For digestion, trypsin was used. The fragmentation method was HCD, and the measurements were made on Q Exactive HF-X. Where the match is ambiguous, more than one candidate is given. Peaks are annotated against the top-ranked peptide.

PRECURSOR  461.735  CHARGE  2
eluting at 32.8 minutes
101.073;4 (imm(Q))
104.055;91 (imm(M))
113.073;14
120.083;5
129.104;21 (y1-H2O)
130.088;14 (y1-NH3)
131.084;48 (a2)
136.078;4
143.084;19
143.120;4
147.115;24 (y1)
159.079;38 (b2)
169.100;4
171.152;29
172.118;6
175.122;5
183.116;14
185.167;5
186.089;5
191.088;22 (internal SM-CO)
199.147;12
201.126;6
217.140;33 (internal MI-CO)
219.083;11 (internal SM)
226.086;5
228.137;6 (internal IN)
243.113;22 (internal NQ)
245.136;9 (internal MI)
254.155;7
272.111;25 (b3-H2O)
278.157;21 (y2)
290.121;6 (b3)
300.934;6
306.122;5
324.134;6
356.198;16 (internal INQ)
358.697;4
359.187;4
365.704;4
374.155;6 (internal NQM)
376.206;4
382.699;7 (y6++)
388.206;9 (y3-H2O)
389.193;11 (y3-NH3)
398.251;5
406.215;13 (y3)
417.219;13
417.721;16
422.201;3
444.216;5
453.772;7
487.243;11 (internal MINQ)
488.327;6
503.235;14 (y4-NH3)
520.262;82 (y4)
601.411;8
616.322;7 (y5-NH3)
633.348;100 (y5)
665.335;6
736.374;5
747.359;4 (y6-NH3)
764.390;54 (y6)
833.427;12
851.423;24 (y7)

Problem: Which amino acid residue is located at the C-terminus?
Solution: Lysine, K.

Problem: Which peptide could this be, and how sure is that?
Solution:
1) ASMINQMK	high, 99%

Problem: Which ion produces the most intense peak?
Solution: The ion y5 gives the peak at m/z 633.348; it corresponds to the last 5 residues (INQMK), charge 1+.

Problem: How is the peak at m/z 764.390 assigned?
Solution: The m/z 764.390 peak is y6, meaning the last 6 residues (MINQMK), charge 1+.